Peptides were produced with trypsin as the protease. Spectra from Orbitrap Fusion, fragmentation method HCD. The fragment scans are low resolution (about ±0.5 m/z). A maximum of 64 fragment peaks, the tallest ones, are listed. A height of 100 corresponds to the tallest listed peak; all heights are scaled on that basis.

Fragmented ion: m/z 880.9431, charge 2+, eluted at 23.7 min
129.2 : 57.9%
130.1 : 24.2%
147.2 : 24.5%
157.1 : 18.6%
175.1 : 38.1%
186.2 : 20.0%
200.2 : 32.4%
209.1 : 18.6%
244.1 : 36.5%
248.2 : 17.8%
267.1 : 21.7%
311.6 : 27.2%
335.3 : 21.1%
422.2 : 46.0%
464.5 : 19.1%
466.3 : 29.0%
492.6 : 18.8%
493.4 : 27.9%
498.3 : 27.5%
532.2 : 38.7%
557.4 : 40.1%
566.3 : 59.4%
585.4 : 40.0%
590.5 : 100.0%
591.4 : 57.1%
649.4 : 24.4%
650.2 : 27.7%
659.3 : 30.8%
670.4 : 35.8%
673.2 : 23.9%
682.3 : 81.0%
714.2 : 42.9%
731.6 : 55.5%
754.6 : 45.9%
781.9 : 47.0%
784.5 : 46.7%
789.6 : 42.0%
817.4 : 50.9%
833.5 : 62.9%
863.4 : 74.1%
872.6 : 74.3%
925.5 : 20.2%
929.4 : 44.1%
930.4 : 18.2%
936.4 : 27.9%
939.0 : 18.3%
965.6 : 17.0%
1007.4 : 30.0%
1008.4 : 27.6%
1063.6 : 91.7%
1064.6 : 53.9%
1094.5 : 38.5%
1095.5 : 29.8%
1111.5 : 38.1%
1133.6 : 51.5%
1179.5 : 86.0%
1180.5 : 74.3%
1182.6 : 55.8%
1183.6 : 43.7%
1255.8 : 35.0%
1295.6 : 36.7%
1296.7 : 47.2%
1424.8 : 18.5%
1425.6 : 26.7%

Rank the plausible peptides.
#1 KAHEIAGEEFNLSSTK (very strong)

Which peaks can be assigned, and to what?
147.2 is y1; 248.2 is y2; 335.3 is y3; 422.2 is y4; 649.4 is y6; 925.5 is y8; 1111.5 is y10; 1182.6 is y11; 1295.6 is y12; 1424.8 is y13; 200.2 is b2; 466.3 is b4; 650.2 is b6; 965.6 is b9; 670.4 is b12^2+; 129.2 is y1-H2O; 1094.5 is b10-H2O or y10-NH3; 1183.6 is y11 iso1

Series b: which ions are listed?
b2, b4, b6, b9 and b12.

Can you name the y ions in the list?
y1, y2, y3, y4, y6, y8, y10, y11, y12 and y13.

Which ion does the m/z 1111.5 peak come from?
You are looking at y10 at m/z 1111.5, which corresponds to the last 10 residues (GEEFNLSSTK), charge 1+.